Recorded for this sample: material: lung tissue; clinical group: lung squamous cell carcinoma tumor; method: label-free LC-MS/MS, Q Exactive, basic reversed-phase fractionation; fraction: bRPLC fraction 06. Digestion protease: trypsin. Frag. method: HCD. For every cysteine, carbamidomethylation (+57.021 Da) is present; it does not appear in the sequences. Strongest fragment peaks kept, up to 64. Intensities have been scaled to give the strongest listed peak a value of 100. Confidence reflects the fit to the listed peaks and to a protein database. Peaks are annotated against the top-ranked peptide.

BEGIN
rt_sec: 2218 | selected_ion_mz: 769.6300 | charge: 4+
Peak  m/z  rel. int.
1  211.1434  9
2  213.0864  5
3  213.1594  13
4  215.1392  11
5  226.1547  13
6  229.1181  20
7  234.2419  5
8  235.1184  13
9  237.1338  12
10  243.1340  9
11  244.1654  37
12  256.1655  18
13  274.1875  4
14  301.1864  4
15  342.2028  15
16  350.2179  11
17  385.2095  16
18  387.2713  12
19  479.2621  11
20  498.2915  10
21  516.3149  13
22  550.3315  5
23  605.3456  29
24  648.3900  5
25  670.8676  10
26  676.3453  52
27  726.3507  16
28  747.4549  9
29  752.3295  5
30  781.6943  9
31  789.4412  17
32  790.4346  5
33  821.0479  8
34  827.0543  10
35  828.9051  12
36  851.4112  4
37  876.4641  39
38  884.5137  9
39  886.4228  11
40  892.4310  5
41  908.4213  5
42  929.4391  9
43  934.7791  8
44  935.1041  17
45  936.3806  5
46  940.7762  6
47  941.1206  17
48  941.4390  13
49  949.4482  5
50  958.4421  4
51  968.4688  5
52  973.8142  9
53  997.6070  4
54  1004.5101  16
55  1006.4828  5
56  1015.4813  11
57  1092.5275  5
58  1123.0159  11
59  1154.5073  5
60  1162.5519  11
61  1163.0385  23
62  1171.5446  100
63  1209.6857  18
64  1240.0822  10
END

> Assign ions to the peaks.
274.1875 [y2 +VR] | 387.2713 [y3 +I] | 516.3149 [y4 +E] | 676.3453 [y5 +C] | 789.4412 [y6 +L] | 876.4641 [y7 +S] | 1004.5101 [y8 +Q] | 828.9051 [y14(2+)] | 886.4228 [y15(2+) +D] | 1015.4813 [y17(2+) +EE] | 1123.0159 [y19(2+) +SQ] | 1171.5446 [y20(2+) +P] | 1240.0822 [y21(2+) +H] | 827.0543 [y21(3+)] | 940.7762 [y24(3+) +EIV] | 973.8142 [y25(3+) +V] | 256.1655 [b2 +(carb)-LV] | 385.2095 [b3 +E] | 498.2915 [b4 +I] | 934.7791 [b24(3+)] | 1006.4828 [y17-H2O(2+)] | 1162.5519 [y20-H2O(2+)] | 1163.0385 [y20-NH3(2+)] | 213.1594 [int IV] | 215.1392 [int EI-CO] | 229.1181 [int VE] | 235.1184 [int HP] | 237.1338 [int VH] | 243.1340 [int EI] | 342.2028 [int VEI] | 350.2179 [int IVH] | 479.2621 [int EIVH]

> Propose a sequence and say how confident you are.
  (carb)-LVEIVHPSQEEDRHSNASQSLCEIVR 99%

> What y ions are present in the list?
y2, y3, y4, y5, y6, y7, y8, y14, y15, y17, y19, y20, y21, y24 and y25.